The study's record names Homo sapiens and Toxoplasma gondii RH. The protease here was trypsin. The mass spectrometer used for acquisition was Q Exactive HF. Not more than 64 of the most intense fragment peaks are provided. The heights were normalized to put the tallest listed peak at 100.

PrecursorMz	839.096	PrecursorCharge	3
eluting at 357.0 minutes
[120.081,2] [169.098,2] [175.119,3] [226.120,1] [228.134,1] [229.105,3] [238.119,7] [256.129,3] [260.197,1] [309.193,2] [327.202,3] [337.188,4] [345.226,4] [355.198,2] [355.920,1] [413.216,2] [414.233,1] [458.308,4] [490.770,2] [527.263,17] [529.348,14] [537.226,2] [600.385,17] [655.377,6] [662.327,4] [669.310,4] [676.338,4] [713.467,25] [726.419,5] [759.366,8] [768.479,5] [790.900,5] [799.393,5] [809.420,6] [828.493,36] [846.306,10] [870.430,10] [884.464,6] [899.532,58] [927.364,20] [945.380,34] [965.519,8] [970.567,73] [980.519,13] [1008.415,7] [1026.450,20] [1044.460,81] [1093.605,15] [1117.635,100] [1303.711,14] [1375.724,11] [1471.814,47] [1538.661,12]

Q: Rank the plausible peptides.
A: EGEQTDADVVPASVFAADLAALGLR
Estimated confidence: 0.99

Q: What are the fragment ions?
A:
imm F: 120.081
internal PA: 169.098
y1: 175.119
internal PAS-H2O: 238.119
internal PAS: 256.129
y3: 345.226
internal VPAS: 355.198
y4: 458.308
y5: 529.348
y6: 600.385
y7: 713.467
y8: 828.493
b8: 846.306
y9: 899.532
b9-H2O: 927.364
b9: 945.380
y10: 970.567
b10-H2O: 1026.450
b10: 1044.460
y11: 1117.635
y15: 1471.814

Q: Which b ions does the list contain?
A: b8, b9 and b10.